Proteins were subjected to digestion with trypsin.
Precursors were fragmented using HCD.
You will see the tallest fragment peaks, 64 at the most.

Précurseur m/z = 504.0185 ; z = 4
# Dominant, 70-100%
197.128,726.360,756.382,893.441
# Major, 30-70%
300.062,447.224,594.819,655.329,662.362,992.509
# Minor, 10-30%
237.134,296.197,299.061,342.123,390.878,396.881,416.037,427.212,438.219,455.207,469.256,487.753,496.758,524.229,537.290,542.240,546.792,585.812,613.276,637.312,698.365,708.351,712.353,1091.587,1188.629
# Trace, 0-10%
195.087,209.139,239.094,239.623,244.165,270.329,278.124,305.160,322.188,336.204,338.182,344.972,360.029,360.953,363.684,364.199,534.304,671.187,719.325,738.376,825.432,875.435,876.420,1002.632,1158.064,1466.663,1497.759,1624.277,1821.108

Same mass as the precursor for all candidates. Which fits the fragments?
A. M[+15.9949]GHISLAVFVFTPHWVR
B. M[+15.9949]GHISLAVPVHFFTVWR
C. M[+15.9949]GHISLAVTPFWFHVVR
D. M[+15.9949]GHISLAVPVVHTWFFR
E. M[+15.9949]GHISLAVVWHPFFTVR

(D)
For the b and y ions, the match counts are 10 for A, 13 for B, 11 for C, 18 for D and 10 for E.

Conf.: 99%
Peaks accounted for: {"int GH": 195.087, "int VP": 197.128, "int VH-CO": 209.139, "int VH": 237.134, "b3-CH4SO+": 278.124, "int VPV": 296.197, "y2-NH3+": 305.160, "y2+": 322.188, "int VVH": 336.204, "int HIS": 338.182, "b3+": 342.123, "b7++": 363.684, "y9+++": 396.881, "a4+": 427.212, "y6-H2O++": 438.219, "y6++": 447.224, "b4+": 455.207, "y3+": 469.256, "y7-H2O++": 487.753, "y7++": 496.758, "b5-H2O+": 524.229, "int PVVHT": 534.304, "y8-H2O++": 537.290, "b5+": 542.240, "y9-H2O++": 585.812, "y9++": 594.819, "b6-H2O+": 637.312, "b6+": 655.329, "b7-CH4SO+": 662.362, "a7+": 698.365, "b7-H2O+": 708.351, "b7+": 726.360, "y5-H2O+": 738.376, "y5+": 756.382, "b8+": 825.432, "y6-H2O+": 875.435, "y6-NH3+": 876.420, "y6+": 893.441, "y7+": 992.509, "y8+": 1091.587, "y9+": 1188.629}